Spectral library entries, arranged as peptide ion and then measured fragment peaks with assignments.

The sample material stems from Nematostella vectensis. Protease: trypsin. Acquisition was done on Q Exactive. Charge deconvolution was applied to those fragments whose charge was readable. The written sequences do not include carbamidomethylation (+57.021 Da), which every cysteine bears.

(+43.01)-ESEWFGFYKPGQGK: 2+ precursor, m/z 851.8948
120.081,55.0 <imm F>
129.102,51.9 <y1-H2O>
136.075,22.4 <imm Y>
147.113,20.0 <y1>
159.092,45.5 <imm W>
173.056,21.9 <b1>
173.129,15.4
201.122,9.3
207.113,77.3
221.129,62.7
227.102,14.7
228.134,9.1
235.107,18.2
249.123,55.6
332.124,9.5
348.191,9.5
371.119,44.9 <b3-H2O>
389.130,42.2 <b3>
481.205,15.6
486.267,100.0 <y5>
519.224,38.3
571.320,14.6
575.206,27.7 <b4>
614.361,20.0 <y6>
777.422,17.1 <y7>
803.422,15.0
857.407,19.8
866.397,52.1
929.425,26.6
940.432,24.3
981.516,77.8 <y9>
1012.564,26.5
1099.531,40.2
1128.589,55.7 <y10>
1213.593,18.7
1228.569,24.5
1289.665,19.7
1314.664,20.0 <y11>
1702.850,56.7
1829.776,39.2
Reliability: high, 90%

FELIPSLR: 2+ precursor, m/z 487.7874
70.066,24.1 <imm P>
72.081,42.5
74.061,6.8
84.045,9.0 <imm E-H2O>
84.081,8.5
86.097,97.6 <imm L/I>
97.929,2.4
102.055,10.3 <imm E>
110.072,9.0
120.072,3.2
120.081,91.1 <imm F>
129.102,18.2
130.086,2.9
136.076,3.4
147.113,6.7
157.133,8.9
159.092,3.5
175.119,22.3 <y1>
185.128,2.7
186.091,7.9
199.181,10.8 <int(LI-CO)>
201.123,2.2 <int(SL)>
213.087,2.6
215.139,3.2 <int(EL-CO)>
227.175,2.4 <int(LI)>
236.647,7.1 <y4(2+)>
243.133,2.8 <int(EL)>
249.123,59.2 <a2>
250.621,2.6
258.133,7.4
277.118,99.3 <b2>
390.203,27.0 <b3>
455.268,3.2
459.292,2.2
472.288,100.0 <y4>
504.809,2.3
515.258,9.0
585.373,25.1 <y5>
698.457,61.1 <y6>
1107.686,3.7
Reliability: high, 95%

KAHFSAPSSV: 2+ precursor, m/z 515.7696
72.081,100.0 <imm V>
73.513,7.4
73.518,52.7
73.522,17.1
73.525,11.6
74.061,6.9
84.045,16.1
84.081,61.8 <imm K-NH3>
86.097,36.5
102.055,7.1
110.072,27.1 <imm H>
118.087,68.5 <y1>
129.102,76.6
130.086,16.3
136.076,22.5
143.117,7.7
147.112,23.8
159.113,23.1
167.081,7.0 <int(PS-H2O)>
175.119,7.4
185.092,17.4 <int(PS)>
187.108,27.7 <y2-H2O>
205.119,85.7 <y2>
230.114,7.1
234.144,7.9
273.135,6.9
337.198,6.7 <b3>
389.202,48.7 <y4>
413.712,8.9 <b8(2+)>
439.217,8.3
439.716,14.2
457.227,15.0 <b9(2+)>
484.262,6.7 <b4>
642.337,48.1 <b6>
739.386,22.7 <b7>
805.402,6.7
808.407,12.1 <b8-H2O>
808.416,14.6
895.442,23.1 <b9-H2O>
931.432,49.8
Reliability: very high, 99%

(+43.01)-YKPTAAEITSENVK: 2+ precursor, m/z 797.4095
110.071,4.6
126.055,1.5
129.102,100.0 <y1-H2O>
130.086,3.3 <y1-NH3>
136.075,5.8 <imm Y>
147.113,6.4 <y1>
171.112,2.4 <int(PT-CO)>
179.082,5.3 <a1>
199.108,3.3 <int(PT)>
201.124,1.8
215.139,1.6 <int(IT)>
232.111,1.9
247.145,3.9
270.145,1.9 <int(PTA)>
275.139,4.5
292.165,30.5
318.144,6.3 <b2-NH3>
324.129,1.5
341.185,2.8 <int(PTAA)>
360.223,1.6 <y3>
402.233,1.7
470.225,5.1 <int(PTAAE)>
512.159,4.0
576.297,3.9 <y5>
583.309,3.1 <int(PTAAEI)>
677.345,12.3 <y6>
686.368,1.5
790.432,5.1 <y7>
919.469,6.4 <y8>
977.462,1.5
990.510,9.9 <y9>
1061.555,6.1 <y10>
1068.479,5.1
1068.963,4.7
1162.589,7.7 <y11>
1242.645,3.5
1259.647,98.3 <y12>
1387.744,15.6 <y13>
1550.810,10.7
1576.788,2.8
Reliability: high, 90%